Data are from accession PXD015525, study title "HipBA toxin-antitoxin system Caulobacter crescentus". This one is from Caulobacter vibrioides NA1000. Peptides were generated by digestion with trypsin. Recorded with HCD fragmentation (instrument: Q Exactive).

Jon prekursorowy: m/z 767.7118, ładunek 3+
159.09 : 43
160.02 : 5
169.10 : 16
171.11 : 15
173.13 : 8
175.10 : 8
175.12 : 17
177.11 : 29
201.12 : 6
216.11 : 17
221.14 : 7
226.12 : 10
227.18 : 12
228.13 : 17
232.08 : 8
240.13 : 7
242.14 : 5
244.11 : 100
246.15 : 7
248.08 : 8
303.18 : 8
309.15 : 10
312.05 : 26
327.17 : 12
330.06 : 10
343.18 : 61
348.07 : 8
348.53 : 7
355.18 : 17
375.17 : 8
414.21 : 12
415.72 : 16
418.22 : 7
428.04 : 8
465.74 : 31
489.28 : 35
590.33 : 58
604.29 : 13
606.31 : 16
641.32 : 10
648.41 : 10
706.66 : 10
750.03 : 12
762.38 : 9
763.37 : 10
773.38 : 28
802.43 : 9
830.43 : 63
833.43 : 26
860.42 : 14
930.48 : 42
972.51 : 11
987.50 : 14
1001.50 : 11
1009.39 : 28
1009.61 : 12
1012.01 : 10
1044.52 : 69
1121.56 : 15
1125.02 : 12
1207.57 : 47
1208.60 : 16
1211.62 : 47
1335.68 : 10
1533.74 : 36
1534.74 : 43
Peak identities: 175.12: y1 +R, 303.18: y2 +Q, 489.28: y4 +SV, 590.33: y5 +T, 833.43: y7 +GW, 930.48: y8 +P, 465.74: y8++, 987.50: y9 +G, 1044.52: y10 +G, 1207.57: y11 +Y, 604.29: y11++, 1533.74: y14 +PTQ, 860.42: y15++ +W, 244.11: b2 +GW, 343.18: b3 +V, 414.21: b4 +A, 216.11: a2, 169.10: AP internal, 171.11: VA internal, 228.13: VQ internal, 240.13: APA internal, 309.15: PTQ-H2O internal, 327.17: PTQ internal, 355.18: PAW internal, 375.17: WTS internal, 159.09: immonium W, 1534.74: y14 iso1
Ranking:
  GWVAPAWPTQYGGPGWTSVQR	near certain
Chemical formula: C108H149N29O28
Precursor mass error: +0.4 ppm
Matched intensity: 59%
Protein's organism: Caulobacter vibrioides
Measured neutral mass: 2300.114 Da
Stretches of unproven order: G1-W2, P5-A6, P8-Q10, G15-W16, S18-V19